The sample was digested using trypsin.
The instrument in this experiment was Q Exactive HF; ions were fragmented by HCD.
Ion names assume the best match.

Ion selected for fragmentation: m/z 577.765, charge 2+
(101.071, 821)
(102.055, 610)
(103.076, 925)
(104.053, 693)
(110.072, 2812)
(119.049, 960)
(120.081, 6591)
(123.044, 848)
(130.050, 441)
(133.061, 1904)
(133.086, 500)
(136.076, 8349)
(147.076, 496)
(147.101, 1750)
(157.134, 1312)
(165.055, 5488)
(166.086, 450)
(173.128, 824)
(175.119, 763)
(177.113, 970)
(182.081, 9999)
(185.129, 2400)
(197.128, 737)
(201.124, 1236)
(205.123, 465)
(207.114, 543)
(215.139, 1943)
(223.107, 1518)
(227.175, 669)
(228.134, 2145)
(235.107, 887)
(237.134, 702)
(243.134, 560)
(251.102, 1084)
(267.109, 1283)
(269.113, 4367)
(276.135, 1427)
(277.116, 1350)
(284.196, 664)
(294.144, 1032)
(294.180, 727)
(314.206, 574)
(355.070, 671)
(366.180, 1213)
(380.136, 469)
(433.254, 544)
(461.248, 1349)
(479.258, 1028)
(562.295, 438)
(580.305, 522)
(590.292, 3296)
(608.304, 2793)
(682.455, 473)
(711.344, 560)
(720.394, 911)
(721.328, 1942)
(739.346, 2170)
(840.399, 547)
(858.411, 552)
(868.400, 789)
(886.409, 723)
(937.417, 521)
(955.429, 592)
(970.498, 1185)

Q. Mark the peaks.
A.
| m/z | ion |
|---|---|
| 182.081 | y1+ +Y |
| 269.113 | y2+ +S |
| 243.134 | b2+ +EI |
| 479.258 | b4+ +VH |
| 608.304 | b5+ +E |
| 739.346 | b6+ +M |
| 886.409 | b7+ +F |
| 251.102 | y2-H2O+ |
| 461.248 | b4-H2O+ |
| 590.292 | b5-H2O+ |
| 721.328 | b6-H2O+ |
| 868.400 | b7-H2O+ |
| 955.429 | b8-H2O+ |
| 102.055 | a1+ |
| 215.139 | a2+ |
| 314.206 | a3+ |
| 580.305 | a5+ |
| 711.344 | a6+ |
| 858.411 | a7+ |
| 207.114 | FS-CO internal |
| 235.107 | FS internal |
| 237.134 | VH internal |
| 267.109 | HE internal |
| 104.053 | imm. M |
| 110.072 | imm. H |
| 120.081 | imm. F |
| 136.076 | imm. Y |

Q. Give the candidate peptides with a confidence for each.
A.
* EIVHEMFSY (confident)

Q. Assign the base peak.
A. The ion at m/z 182.081 is y1+, corresponding to the last residue (Y), charge 1+.

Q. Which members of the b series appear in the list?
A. b2, b4, b5, b6 and b7.